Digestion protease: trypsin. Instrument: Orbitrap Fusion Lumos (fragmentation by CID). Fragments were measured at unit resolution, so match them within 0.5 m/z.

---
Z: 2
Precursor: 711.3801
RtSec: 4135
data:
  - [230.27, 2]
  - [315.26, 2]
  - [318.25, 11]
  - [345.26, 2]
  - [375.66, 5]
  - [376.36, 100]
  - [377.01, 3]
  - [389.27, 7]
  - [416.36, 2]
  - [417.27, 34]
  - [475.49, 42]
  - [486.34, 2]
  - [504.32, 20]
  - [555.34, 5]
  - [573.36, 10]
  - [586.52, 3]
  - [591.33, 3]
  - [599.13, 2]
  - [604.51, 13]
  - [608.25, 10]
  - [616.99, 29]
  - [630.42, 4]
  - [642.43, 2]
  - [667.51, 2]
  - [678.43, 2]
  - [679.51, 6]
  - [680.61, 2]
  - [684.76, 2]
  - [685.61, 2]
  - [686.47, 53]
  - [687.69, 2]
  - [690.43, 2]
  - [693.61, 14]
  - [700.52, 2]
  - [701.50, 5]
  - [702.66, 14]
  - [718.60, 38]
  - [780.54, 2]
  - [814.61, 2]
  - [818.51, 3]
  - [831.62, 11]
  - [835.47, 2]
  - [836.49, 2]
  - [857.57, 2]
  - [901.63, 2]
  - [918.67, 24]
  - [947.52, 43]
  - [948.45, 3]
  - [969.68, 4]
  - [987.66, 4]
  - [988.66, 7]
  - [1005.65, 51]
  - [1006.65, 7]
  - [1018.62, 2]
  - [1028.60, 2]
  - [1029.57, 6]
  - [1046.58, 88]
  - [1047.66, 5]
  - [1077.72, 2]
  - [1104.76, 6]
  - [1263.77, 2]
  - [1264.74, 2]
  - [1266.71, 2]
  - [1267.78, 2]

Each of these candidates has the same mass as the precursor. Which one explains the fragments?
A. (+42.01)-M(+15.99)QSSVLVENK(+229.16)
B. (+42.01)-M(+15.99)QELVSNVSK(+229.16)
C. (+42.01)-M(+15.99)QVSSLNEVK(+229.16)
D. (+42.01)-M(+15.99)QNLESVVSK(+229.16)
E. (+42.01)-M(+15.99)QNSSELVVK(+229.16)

(+42.01)-M(+15.99)QVSSLNEVK(+229.16), candidate C. The b and y ion matches total 9 for A, 5 for B, 17 for C, 5 for D and 8 for E.

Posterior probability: 0.99
Labelled peaks: 376.36: y_1 | 475.49: y_2 | 604.51: y_3 | 718.60: y_4 | 831.62: y_5 | 918.67: y_6 | 1005.65: y_7 | 1104.76: y_8 | 616.99: y_9++ | 318.25: b_2 | 417.27: b_3 | 504.32: b_4 | 591.33: b_5 | 818.51: b_7 | 947.52: b_8 | 1046.58: b_9 | 586.52: y_3-H2O | 700.52: y_4-H2O | 701.50: y_4-NH3 | 987.66: y_7-H2O | 988.66: y_7-NH3 | 486.34: b_4-H2O | 573.36: b_5-H2O | 686.47: b_6-H2O | 1028.60: b_9-H2O | 1029.57: b_9-NH3 | 389.27: a_3 | 702.66: p-H2O++ | 948.45: b_8 13C | 1006.65: y_7 13C | 1047.66: b_9 13C